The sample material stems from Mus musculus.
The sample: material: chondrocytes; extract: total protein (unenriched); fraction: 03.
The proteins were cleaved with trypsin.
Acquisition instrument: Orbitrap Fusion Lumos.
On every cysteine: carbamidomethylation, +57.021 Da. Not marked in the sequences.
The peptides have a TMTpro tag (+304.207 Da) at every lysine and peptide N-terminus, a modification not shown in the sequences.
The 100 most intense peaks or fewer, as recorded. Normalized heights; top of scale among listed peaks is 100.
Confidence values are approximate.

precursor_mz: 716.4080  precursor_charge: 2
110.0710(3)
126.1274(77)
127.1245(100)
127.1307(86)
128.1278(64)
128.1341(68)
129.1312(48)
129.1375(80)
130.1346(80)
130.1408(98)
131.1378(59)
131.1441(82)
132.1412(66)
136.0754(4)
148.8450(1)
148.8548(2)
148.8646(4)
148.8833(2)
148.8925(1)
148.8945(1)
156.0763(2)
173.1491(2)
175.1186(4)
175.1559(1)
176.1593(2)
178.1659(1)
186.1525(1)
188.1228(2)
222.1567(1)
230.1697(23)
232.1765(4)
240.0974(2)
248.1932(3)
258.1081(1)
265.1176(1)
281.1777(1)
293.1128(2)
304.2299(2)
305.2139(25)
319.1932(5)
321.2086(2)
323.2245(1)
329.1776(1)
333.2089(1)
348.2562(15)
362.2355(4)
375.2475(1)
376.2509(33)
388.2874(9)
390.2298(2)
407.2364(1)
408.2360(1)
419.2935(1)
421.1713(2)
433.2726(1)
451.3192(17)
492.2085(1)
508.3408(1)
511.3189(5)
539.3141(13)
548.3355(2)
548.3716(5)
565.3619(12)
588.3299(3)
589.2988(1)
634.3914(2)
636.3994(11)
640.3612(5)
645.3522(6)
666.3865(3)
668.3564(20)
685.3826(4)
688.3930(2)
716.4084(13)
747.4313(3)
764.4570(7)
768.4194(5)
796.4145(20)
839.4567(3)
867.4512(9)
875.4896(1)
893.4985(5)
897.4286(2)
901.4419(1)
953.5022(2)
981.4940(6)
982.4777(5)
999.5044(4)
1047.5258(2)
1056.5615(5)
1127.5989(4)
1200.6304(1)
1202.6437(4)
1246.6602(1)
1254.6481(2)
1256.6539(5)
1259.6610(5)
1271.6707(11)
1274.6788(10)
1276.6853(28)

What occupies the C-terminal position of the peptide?
Lysine, K.

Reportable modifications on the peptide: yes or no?
No, there is none to report.

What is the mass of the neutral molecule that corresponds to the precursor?
It comes to 1430.801 Da, via (m/z − 1.00728) × 2.

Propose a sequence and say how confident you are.
AYEQANK [99%]

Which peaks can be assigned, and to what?
tag reporter (127.12); tag reporter (130.14); tag reporter (127.13); tag reporter (131.14); tag reporter (130.13); tag reporter (129.14); tag reporter (126.13); tag reporter (128.13); tag reporter (132.14); tag reporter (128.13); tag reporter (131.14); tag reporter (129.13); b1 (376.25); whole tag (305.21); b4 (796.41); b3 (668.36); y1 (451.32); a1 (348.26); parent(2+) (716.41); b2 (539.31); y2 (565.36); y3 (636.40); b5 (867.45); y4 (764.46); b6 (981.49); a4 (768.42); a3 (640.36); y5 (893.50); y6 (1056.56); a2 (511.32); Imm-Y (136.08); y4-NH3 (747.43); a5 (839.46); int(YEQ) (421.17); y2-NH3 (548.34); int(YE) (293.11); a6 (953.50); int(EQ-H2O) (240.10); y5-H2O (875.49); int(EQ) (258.11); int(YEQA) (492.21); int(YE-CO) (265.12)

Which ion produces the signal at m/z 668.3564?
That's b3 at m/z 668.3564, in other words the first 3 residues (AYE), charge 1+.

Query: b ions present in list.
b1, b2, b3, b4, b5 and b6.

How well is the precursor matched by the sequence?
The calculated m/z comes out at 716.4080, for an error of 0.0 ppm.